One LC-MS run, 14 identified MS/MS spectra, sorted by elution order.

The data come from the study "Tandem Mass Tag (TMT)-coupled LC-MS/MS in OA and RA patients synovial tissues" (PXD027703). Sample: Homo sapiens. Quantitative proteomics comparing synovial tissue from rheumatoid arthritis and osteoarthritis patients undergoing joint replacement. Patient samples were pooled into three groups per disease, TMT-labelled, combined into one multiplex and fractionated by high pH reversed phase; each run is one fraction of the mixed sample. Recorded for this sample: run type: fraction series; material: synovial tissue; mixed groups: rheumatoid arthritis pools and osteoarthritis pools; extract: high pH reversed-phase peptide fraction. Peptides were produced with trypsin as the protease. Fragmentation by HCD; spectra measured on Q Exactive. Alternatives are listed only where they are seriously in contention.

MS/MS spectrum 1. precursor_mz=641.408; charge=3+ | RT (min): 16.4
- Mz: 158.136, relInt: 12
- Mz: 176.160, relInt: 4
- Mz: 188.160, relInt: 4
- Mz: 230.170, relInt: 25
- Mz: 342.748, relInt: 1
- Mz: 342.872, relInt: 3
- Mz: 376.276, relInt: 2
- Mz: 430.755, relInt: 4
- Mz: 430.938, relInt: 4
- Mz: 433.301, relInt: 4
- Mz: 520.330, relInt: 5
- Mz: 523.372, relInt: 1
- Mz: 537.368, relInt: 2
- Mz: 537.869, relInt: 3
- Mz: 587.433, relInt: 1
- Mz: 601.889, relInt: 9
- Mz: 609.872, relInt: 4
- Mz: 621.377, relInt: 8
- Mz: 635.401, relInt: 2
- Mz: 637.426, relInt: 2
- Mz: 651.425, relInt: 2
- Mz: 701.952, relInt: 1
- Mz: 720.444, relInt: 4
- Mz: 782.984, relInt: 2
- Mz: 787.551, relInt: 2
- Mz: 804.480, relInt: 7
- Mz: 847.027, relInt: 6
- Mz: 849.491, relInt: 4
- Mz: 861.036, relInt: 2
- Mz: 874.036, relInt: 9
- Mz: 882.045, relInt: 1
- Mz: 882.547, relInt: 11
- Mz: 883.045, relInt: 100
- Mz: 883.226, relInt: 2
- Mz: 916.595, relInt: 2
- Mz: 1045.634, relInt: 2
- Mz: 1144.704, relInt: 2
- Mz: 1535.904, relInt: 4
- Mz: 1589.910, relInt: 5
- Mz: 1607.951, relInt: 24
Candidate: (tmt)-K(tmt)K(tmt)EEVTSGK(tmt) [fairly confident, 90%]
Formula: C74[13C]16H156N16[15N]4O24
Annotated peaks:
230.17  tag ion
601.89  b4 2+
621.38  y4
520.33  y3
433.30  y2
720.44  y5
849.49  y6
537.37  b3 2+
635.40  parent-H2O 3+
376.28  y1
651.43  b5 2+
701.95  b6 2+
587.43  b1

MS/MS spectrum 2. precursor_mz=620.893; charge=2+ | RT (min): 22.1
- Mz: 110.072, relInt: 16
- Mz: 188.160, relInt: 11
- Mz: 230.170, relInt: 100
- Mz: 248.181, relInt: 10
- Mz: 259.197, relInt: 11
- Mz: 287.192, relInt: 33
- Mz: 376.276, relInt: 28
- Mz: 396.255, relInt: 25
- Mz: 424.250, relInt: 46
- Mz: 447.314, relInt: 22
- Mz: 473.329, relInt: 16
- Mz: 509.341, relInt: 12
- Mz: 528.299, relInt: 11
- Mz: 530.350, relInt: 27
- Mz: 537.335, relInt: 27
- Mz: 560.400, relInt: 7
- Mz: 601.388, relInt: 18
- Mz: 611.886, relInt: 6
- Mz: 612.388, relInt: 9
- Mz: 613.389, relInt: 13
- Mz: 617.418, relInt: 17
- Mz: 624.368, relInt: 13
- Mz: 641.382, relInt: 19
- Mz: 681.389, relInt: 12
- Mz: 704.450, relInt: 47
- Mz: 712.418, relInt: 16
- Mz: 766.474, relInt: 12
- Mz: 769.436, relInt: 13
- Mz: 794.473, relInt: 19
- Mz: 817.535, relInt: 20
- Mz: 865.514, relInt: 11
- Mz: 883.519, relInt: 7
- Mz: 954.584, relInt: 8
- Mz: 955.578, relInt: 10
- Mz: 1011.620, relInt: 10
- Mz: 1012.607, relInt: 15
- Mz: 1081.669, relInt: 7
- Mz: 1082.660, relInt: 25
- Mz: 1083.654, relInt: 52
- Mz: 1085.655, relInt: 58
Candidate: (tmt)-GHLSGLAK(tmt) [confident, 99%]
Formula: C50[13C]8H99N13[15N]2O14
Annotated peaks:
230.17  tag ion
704.45  y5
424.25  b2
287.19  b1
376.28  y1
537.34  b3
396.26  a2
447.31  y2
817.54  y6
794.47  b6
617.42  y4
110.07  imm(H)
624.37  b4
681.39  b5
766.47  a6
509.34  a3
865.51  b7
259.20  a1
612.39  parent-H2O 2+ 13C
560.40  y3
611.89  parent-H2O 2+

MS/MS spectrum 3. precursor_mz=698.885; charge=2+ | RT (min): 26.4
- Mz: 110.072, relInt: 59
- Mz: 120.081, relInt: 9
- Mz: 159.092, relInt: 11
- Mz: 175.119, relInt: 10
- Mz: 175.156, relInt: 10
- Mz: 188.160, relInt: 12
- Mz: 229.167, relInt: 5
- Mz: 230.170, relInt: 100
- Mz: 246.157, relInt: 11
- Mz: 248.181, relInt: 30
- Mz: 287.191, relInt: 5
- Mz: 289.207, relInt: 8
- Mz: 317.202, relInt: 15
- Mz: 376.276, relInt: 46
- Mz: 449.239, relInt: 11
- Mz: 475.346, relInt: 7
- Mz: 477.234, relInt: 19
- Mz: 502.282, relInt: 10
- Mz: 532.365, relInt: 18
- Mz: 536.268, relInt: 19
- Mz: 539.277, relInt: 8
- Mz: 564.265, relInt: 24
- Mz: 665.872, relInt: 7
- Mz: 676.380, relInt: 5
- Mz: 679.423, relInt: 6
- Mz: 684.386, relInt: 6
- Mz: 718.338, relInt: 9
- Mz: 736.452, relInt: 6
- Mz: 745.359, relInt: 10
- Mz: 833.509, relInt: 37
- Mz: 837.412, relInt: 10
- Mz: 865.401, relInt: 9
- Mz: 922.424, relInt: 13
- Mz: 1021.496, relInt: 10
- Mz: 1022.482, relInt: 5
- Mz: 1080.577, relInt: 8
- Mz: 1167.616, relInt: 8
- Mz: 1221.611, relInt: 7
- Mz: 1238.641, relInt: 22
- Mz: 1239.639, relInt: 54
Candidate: (tmt)-SC(cam)SPGFGVK(tmt) [confident, 99%]
Formula: C56[13C]8H103N13[15N]2O17S
Annotated peaks:
230.17  tag ion
376.28  y1
833.51  y6
564.27  b3
536.27  a3
477.23  b2
532.37  y3
317.20  b1
922.42  b7
449.24  a2
837.41  a6
1021.50  b8
120.08  imm(F)
865.40  b6
718.34  b5
289.21  a1
1080.58  y8
475.35  y2
679.42  y4
736.45  y5

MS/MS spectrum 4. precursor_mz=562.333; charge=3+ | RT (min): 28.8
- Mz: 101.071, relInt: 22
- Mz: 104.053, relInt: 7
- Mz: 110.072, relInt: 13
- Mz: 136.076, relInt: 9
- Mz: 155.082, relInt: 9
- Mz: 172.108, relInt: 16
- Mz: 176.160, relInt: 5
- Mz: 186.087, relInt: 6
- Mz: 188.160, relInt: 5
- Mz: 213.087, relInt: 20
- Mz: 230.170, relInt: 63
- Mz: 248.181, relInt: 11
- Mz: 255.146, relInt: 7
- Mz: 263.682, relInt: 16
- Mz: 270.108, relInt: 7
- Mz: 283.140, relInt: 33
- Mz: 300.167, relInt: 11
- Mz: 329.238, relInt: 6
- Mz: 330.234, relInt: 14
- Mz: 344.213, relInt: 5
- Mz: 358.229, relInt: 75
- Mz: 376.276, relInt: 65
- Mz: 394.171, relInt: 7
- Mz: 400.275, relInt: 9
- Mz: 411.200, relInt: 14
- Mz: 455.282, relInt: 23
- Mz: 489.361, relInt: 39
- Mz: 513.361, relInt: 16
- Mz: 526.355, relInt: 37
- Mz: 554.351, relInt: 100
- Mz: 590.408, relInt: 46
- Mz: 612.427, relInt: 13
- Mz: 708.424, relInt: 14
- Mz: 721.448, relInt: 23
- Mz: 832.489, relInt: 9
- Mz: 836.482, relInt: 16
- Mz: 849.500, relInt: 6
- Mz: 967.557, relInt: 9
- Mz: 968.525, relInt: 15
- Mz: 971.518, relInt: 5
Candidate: (tmt)-QPVPGQQMTLK(tmt) [confident, 99%]
Formula: C69[13C]8H131N17[15N]2O20S
Annotated peaks:
554.35  b3
358.23  b1
376.28  y1
230.17  tag ion
590.41  y3
489.36  y2
526.36  a3
283.14  int(PGQ)
721.45  y4
455.28  b2
101.07  imm(Q)
836.48  b6
330.23  a1
411.20  int(PGQQ)
708.42  b5
155.08  int(PG)
104.05  imm(M)
186.09  int(GQ)
849.50  y5

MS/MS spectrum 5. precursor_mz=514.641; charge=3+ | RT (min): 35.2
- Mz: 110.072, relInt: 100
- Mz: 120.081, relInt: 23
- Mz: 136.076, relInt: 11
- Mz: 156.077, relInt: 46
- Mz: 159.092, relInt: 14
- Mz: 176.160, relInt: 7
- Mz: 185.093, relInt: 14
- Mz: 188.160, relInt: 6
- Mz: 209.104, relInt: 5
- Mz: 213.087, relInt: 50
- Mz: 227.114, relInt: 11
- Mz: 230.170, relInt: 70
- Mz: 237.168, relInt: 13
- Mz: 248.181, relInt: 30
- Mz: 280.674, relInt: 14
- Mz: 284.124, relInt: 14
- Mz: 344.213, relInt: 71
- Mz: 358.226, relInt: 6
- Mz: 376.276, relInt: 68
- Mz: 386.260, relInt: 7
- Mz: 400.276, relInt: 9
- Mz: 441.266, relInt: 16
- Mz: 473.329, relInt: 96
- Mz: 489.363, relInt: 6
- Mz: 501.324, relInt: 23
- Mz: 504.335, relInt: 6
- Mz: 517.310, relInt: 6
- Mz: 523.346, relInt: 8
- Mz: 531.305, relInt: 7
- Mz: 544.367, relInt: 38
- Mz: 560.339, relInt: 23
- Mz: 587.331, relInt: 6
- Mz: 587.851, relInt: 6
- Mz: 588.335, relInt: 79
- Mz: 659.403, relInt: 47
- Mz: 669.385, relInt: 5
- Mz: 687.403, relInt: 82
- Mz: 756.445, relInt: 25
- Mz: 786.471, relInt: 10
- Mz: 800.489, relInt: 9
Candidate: (tmt)-NPFVVPDAPK(tmt) [confident, 99%]
Formula: C67[13C]8H118N14[15N]2O18
Annotated peaks:
473.33  y2
687.40  b4
588.34  b3
344.21  b1
230.17  tag ion
376.28  y1
213.09  int(PD)
544.37  y3
756.45  y5
560.34  a3
120.08  imm(F)
441.27  b2
185.09  int(PD-CO)
284.12  int(PDA)
237.17  y2 2+
786.47  b5

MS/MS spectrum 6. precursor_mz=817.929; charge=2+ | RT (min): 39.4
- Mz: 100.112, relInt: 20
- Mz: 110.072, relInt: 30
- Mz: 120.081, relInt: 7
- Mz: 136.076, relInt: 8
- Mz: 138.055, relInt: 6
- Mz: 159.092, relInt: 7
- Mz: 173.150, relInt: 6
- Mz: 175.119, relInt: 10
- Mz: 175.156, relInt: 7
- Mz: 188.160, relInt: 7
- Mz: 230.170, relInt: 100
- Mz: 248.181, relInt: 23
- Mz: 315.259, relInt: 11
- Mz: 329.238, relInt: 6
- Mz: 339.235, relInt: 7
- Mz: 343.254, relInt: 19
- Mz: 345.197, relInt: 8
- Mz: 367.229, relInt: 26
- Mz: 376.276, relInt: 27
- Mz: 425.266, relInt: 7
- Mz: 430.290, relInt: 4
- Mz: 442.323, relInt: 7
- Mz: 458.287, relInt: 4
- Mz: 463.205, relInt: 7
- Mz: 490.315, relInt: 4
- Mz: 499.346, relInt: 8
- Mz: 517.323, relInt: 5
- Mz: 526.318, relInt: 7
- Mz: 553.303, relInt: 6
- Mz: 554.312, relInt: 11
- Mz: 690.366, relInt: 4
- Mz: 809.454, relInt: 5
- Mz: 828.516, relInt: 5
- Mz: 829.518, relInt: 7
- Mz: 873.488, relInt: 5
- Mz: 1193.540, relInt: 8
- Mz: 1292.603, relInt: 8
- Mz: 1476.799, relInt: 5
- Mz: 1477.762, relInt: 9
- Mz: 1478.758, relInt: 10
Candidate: (tmt)-LVGITSWGEGC(cam)AR [fairly confident, 90%]
Formula: C68[13C]4H116N19[15N]O21S
Annotated peaks:
230.17  tag ion
343.25  b1
315.26  a1
175.12  y1
499.35  b3
1193.54  y11
1292.60  y12
442.32  b2
463.21  y4
159.09  imm(W)

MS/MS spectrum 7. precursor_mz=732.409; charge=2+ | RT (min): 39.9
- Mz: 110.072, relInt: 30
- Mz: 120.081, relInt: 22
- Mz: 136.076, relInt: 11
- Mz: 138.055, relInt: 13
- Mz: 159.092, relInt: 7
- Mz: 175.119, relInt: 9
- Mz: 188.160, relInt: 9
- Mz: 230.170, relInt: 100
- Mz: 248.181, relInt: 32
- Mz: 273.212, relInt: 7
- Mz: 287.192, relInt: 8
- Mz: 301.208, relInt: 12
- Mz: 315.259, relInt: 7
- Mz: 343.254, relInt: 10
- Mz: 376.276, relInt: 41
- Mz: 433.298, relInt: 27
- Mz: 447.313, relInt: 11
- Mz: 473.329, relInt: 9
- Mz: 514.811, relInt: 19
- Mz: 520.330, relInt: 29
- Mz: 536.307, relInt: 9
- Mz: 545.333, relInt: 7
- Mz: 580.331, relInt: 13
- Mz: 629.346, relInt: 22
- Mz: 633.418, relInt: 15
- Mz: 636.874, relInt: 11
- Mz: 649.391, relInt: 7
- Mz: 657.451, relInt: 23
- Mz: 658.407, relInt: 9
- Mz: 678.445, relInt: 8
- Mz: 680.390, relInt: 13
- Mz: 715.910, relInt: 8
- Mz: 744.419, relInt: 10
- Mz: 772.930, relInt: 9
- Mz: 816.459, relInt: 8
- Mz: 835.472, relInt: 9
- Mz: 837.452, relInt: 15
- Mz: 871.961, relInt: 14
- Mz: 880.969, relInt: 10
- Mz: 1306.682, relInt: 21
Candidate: (tmt)-GINDWLC(cam)K(tmt) [confident, 99%]
Formula: C60[13C]8H108N14[15N]2O17S
Annotated peaks:
230.17  tag ion
376.28  y1
629.35  b4
536.31  y2
835.47  y4
287.19  b1
159.09  imm(W)
649.39  y3

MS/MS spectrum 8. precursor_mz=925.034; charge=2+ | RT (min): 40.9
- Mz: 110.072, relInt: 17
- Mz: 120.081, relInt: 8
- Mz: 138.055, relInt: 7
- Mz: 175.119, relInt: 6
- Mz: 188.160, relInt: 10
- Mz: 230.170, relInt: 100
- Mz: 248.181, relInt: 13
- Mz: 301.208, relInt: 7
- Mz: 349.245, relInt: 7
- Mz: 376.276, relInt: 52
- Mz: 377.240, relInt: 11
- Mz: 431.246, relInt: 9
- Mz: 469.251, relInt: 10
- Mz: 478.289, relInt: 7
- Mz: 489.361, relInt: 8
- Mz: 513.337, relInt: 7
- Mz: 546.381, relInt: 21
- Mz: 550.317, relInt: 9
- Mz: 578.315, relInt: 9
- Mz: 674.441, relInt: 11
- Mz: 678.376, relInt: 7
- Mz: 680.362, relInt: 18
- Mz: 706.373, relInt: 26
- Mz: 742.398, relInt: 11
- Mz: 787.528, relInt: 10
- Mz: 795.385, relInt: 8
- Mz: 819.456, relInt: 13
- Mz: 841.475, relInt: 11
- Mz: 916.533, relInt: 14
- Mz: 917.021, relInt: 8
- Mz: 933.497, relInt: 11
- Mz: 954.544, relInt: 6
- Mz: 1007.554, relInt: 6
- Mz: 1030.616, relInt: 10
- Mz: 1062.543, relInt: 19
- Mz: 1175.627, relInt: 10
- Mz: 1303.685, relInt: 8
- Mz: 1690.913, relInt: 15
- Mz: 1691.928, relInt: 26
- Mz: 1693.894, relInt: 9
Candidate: (tmt)-GGSFQLNELQGLK(tmt) [confident, 99%]
Formula: C77[13C]8H139N19[15N]2O24
Annotated peaks:
230.17  tag ion
376.28  y1
706.37  b5
546.38  y3
1062.54  b8
819.46  b6
674.44  y4
933.50  b7
1030.62  y7
787.53  y5
1175.63  b9
578.32  b4
431.25  b3
550.32  a4
1303.69  b10
120.08  imm(F)
489.36  y2
678.38  a5

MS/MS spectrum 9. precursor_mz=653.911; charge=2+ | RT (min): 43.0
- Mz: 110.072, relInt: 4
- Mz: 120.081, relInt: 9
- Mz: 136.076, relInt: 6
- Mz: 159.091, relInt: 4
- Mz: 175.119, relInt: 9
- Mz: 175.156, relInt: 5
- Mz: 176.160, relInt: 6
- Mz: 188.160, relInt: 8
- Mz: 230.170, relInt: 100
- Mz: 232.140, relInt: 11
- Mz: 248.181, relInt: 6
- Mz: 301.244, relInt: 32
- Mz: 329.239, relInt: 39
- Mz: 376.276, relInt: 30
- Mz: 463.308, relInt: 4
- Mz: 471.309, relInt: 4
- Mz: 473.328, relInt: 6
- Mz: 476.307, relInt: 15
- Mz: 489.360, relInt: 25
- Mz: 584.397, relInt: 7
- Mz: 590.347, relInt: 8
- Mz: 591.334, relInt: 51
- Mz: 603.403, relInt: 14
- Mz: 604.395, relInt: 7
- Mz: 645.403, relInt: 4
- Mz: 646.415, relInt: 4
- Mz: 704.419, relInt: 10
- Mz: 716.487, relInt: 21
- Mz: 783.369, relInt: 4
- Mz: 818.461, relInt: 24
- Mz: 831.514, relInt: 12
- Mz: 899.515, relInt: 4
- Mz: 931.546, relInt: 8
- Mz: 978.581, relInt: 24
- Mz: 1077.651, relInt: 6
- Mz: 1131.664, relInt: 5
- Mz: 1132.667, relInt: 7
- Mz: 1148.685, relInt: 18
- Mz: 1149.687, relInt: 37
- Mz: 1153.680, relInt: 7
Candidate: (tmt)-VFDINLK(tmt) [confident, 99%]
Formula: C56[13C]8H105N11[15N]2O15
Annotated peaks:
230.17  tag ion
591.33  b3
329.24  b1
301.24  a1
376.28  y1
489.36  y2
978.58  y6
818.46  b5
716.49  y4
476.31  b2
603.40  y3
831.51  y5
704.42  b4
120.08  imm(F)
931.55  b6
645.40  parent-NH3 2+

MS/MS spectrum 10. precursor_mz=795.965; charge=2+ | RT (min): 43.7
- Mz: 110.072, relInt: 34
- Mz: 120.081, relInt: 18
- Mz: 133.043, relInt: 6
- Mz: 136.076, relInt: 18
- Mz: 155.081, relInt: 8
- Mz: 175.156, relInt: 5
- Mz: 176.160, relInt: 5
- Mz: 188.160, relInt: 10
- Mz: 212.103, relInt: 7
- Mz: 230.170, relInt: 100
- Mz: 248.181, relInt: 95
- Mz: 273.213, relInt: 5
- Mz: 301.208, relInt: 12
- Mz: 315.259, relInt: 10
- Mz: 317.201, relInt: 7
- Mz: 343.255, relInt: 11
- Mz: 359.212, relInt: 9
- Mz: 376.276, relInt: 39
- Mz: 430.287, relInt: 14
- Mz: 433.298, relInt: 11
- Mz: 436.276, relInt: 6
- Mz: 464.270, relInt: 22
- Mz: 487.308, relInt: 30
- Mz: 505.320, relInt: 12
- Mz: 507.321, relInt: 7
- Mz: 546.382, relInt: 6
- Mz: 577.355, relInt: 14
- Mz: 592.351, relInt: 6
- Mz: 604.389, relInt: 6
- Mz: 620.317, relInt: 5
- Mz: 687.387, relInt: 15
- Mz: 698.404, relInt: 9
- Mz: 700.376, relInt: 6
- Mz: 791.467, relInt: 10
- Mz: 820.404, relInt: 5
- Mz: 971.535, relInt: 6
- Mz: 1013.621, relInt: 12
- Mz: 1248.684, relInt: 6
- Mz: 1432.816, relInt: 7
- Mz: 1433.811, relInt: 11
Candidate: (tmt)-ISQEIGNLMK(tmt) [confident, 99%]
Formula: C64[13C]8H125N15[15N]2O20S
Annotated peaks:
230.17  tag ion
376.28  y1
687.39  b4
430.29  b2
343.26  b1
791.47  y5
315.26  a1
507.32  y2
971.54  b7
1248.68  y9

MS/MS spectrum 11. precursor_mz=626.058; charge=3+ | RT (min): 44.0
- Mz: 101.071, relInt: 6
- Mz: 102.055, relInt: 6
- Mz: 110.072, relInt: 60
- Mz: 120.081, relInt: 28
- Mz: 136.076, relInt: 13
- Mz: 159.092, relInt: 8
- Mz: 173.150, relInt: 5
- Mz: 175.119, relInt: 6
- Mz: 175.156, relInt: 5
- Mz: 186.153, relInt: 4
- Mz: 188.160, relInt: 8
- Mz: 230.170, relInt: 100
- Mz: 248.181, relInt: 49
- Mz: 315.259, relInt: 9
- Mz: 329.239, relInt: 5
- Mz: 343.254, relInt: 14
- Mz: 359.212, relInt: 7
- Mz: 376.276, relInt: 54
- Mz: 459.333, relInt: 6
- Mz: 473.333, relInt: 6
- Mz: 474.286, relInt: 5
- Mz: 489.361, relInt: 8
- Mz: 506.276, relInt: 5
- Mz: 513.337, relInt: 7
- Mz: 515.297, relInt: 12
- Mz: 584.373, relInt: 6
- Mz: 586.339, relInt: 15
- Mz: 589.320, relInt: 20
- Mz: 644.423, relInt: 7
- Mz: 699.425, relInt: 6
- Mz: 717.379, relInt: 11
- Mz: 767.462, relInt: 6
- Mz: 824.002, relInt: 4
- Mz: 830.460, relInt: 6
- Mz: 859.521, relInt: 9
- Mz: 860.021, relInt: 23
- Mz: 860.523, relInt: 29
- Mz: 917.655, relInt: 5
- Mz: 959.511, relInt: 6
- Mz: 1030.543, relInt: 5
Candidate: (tmt)-LMDQLEALK(tmt)K(tmt) [confident, 98%]
Formula: C76[13C]12H153N16[15N]3O22S
Annotated peaks:
230.17  tag ion
376.28  y1
589.32  b3
343.25  b1
717.38  b4
315.26  a1
644.42  y7 2+
102.06  imm(E)
459.33  y4 2+
101.07  imm(Q)
959.51  b6
767.46  y9 2+
830.46  b5
1030.54  b7
917.66  y4

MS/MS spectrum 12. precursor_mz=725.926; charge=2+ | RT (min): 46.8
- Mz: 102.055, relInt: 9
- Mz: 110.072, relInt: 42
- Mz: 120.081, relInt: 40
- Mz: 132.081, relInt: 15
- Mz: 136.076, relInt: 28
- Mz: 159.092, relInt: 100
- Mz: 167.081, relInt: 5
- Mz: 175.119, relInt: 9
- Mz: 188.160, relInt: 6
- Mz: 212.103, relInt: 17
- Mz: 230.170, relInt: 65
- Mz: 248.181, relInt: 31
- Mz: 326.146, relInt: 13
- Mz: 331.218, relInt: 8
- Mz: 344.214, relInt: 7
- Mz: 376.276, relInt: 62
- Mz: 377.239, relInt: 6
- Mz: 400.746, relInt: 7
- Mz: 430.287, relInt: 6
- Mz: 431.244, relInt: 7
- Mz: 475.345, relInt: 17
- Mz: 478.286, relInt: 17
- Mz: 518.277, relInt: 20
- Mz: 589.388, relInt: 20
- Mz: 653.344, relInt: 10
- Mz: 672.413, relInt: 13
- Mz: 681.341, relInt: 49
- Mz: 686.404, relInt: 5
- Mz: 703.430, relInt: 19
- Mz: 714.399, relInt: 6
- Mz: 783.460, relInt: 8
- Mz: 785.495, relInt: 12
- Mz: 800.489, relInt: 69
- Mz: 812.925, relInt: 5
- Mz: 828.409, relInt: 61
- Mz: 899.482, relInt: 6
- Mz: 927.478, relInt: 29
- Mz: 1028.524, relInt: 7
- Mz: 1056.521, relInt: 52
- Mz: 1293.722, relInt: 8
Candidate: (tmt)-TVLELVTQYR [fairly confident, 90%]
Formula: C63[13C]4H112N15[15N]O19
Annotated peaks:
230.17  tag ion
136.08  imm(Y)
672.41  b4
785.50  b5
102.06  imm(E)
175.12  y1
331.22  b1
430.29  b2

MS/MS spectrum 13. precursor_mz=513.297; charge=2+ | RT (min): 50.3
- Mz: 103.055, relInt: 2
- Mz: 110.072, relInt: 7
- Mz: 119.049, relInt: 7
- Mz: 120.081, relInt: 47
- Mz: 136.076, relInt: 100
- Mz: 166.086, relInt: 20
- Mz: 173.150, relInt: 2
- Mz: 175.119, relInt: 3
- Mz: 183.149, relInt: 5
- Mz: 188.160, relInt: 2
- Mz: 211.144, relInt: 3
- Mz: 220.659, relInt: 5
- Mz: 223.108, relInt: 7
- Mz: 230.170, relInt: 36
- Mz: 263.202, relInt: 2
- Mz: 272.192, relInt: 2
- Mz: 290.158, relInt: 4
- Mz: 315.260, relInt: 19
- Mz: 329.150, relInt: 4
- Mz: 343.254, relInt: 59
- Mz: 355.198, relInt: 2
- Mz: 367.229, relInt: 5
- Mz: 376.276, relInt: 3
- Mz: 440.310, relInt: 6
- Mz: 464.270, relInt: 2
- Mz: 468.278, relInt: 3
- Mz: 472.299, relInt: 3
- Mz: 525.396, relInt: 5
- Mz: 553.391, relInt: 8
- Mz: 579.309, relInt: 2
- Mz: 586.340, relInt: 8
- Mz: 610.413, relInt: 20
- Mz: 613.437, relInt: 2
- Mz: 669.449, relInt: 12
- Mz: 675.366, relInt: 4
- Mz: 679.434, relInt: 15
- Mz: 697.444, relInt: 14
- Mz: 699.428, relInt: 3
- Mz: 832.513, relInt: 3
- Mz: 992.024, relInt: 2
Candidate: (tmt)-LPIGSYF [confident, 99%]
Formula: C48[13C]4H77N8[15N]O12
Annotated peaks:
136.08  imm(Y)
343.25  b1
120.08  imm(F)
230.17  tag ion
166.09  y1
610.41  b4
315.26  a1
679.43  b5-H2O
697.44  b5
669.45  a5
553.39  b3
440.31  b2
183.15  int(PI-CO)
525.40  a3
329.15  y2
211.14  int(PI)
355.20  int(PIGS)

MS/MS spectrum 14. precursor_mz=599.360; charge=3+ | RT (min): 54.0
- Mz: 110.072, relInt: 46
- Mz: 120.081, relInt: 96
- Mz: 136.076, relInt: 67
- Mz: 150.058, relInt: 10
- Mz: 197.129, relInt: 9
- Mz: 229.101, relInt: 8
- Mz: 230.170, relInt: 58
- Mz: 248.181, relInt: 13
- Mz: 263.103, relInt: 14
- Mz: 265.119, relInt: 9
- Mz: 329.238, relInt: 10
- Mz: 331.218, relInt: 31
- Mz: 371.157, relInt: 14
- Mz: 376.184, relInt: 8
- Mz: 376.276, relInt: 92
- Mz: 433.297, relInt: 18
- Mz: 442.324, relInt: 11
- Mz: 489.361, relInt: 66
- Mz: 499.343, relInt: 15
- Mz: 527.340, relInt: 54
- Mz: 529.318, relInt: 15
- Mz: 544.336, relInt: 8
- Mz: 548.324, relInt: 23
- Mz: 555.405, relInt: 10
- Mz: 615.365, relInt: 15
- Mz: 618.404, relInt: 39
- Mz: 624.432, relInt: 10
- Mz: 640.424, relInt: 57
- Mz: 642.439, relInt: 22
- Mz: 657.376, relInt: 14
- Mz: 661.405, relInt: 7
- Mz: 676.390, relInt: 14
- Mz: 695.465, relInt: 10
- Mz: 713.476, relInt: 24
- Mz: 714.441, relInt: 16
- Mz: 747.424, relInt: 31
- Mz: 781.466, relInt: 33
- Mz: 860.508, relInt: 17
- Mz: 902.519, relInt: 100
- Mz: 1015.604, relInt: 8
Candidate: (tmt)-TPVLFDIYEIK(tmt) [confident, 99%]
Formula: C81[13C]8H140N14[15N]2O22
Annotated peaks:
902.52  b6
120.08  imm(F)
376.28  y1
136.08  imm(Y)
489.36  y2
230.17  tag ion
640.42  b4
527.34  b3
618.40  y3
781.47  y4
331.22  b1
499.34  a3
676.39  y9-NH3 2+
263.10  int(FD)
197.13  int(PV)
376.18  int(LFD)
1015.60  b7